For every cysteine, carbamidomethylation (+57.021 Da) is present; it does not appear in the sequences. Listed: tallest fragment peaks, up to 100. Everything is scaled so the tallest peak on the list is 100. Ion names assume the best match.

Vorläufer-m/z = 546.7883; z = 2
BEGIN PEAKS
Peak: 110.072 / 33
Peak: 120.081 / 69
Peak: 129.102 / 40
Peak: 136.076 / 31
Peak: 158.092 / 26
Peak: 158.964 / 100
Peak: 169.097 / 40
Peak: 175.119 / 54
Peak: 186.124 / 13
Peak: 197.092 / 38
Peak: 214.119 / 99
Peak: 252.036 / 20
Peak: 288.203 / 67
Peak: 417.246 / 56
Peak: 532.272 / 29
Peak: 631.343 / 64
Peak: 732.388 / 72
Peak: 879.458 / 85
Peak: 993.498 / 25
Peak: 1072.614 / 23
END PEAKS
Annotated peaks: 175.119: y1 +R; 288.203: y2 +I; 417.246: y3 +Q(+0.98); 532.272: y4 +D; 631.343: y5 +V; 732.388: y6 +T; 879.458: y7 +F; 993.498: y8 +N; 214.119: b2 +VN; 158.092: y1-NH3; 197.092: b2-NH3; 186.124: a2; 120.081: imm. F
Putative peptide: VNFTVDQ(+0.98)IR
How sure: 99%
Elemental formula: C48H77N13O16
Cleavages seen: 8 of 8
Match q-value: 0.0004
Protein match: Elongation factor 2 (Eef2, P05197)
Position in protein: 2-10
Neutral mass: 1091.562 Da
Stretches of unproven order: none

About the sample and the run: Biological source: Rattus norvegicus. Sample details: method: nanoLC-MS/MS, data-dependent acquisition, label-free. Digested with trypsin.